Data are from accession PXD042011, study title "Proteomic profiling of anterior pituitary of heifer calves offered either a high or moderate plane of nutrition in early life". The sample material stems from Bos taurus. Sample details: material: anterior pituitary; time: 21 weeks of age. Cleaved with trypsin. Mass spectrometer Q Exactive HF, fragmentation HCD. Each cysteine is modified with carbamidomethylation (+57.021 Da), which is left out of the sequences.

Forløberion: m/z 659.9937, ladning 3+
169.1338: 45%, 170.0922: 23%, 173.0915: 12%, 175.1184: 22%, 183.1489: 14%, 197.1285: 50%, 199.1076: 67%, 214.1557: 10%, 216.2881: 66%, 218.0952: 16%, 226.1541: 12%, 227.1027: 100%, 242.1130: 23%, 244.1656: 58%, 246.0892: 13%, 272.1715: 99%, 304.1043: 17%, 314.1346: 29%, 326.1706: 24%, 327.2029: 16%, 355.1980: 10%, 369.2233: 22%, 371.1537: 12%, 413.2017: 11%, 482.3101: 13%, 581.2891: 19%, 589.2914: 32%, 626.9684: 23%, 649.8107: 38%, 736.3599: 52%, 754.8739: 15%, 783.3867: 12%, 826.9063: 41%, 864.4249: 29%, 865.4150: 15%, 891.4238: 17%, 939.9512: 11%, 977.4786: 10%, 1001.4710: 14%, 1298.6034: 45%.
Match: VPESGPLPEAHQFGGGSSPK
Estimated confidence: confident
Error: +0.0 ppm
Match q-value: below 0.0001
From protein: Neurosecretory protein VGF (VGF, P86435)
Protein positions: 236-255
Organism: Bos taurus
Observed mass: 1976.959 Da
Residues the ladder does not order: P6-L7, P8-A10, G14-S18, P19-K20
Assigned peaks: 244.1656 -> y2+; 589.2914 -> y7+; 736.3599 -> y8+; 864.4249 -> y9+; 1001.4710 -> y10+; 1298.6034 -> y13+; 649.8107 -> y13++; 754.8739 -> y15++; 783.3867 -> y16++; 826.9063 -> y17++; 891.4238 -> y18++; 939.9512 -> y19++; 626.9684 -> y19+++; 197.1285 -> b2+; 326.1706 -> b3+; 413.2017 -> b4+; 977.4786 -> b10+; 226.1541 -> y2-H2O+; 169.1338 -> a2+; 199.1076 -> internal-PE-CO; 227.1027 -> internal-PE; 242.1130 -> internal-SGP; 314.1346 -> internal-PES; 355.1980 -> internal-SGPL; 371.1537 -> internal-PESG; 581.2891 -> internal-PESGPL